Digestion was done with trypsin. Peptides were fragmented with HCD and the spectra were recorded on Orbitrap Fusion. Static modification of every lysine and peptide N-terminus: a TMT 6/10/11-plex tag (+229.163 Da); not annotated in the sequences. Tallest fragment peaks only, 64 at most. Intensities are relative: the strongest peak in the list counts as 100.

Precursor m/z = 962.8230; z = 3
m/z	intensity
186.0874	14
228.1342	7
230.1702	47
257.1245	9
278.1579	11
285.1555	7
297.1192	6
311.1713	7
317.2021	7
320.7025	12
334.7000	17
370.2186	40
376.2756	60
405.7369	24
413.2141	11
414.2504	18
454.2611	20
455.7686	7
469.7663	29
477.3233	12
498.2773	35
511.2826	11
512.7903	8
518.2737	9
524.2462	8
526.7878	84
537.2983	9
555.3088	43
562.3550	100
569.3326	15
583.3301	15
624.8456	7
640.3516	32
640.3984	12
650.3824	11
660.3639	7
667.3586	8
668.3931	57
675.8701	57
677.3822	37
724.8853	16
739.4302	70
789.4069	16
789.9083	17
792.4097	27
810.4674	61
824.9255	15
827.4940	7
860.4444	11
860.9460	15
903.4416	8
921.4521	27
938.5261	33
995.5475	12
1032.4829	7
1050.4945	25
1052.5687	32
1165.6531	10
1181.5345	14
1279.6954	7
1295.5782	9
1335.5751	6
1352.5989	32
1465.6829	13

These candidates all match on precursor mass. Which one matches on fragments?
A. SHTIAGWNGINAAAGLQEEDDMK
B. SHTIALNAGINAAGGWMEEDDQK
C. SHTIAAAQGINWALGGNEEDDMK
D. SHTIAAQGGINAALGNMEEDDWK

Option D, SHTIAAQGGINAALGNMEEDDWK. The number of matched b and y ions is 9 for A, 9 for B, 11 for C and 31 for D.

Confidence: almost certain, 99%
Peaks accounted for:
186.0874  internal QG
228.1342  internal IN
230.1702  tag ion
257.1245  internal AQG
278.1579  b3²⁺
285.1555  internal GIN
317.2021  b1
334.7000  b4²⁺
370.2186  b5²⁺
376.2756  y1
405.7369  b6²⁺
454.2611  b2
469.7663  b7²⁺
498.2773  b8²⁺
518.2737  b9-NH3²⁺
526.7878  b9²⁺
537.2983  b3-H2O
555.3088  b3
562.3550  y2
583.3301  b10²⁺
640.3516  b11²⁺
640.3984  a4
650.3824  b4-H2O
667.3586  b12-NH3²⁺
668.3931  b4
675.8701  b12²⁺
677.3822  y3
739.4302  b5
792.4097  y4
810.4674  b6
903.4416  y5-H2O
921.4521  y5
938.5261  b7
995.5475  b8
1032.4829  y6-H2O
1050.4945  y6
1052.5687  b9
1165.6531  b10
1181.5345  y7
1279.6954  b11
1295.5782  y8
1335.5751  y9-NH3
1352.5989  y9
1465.6829  y10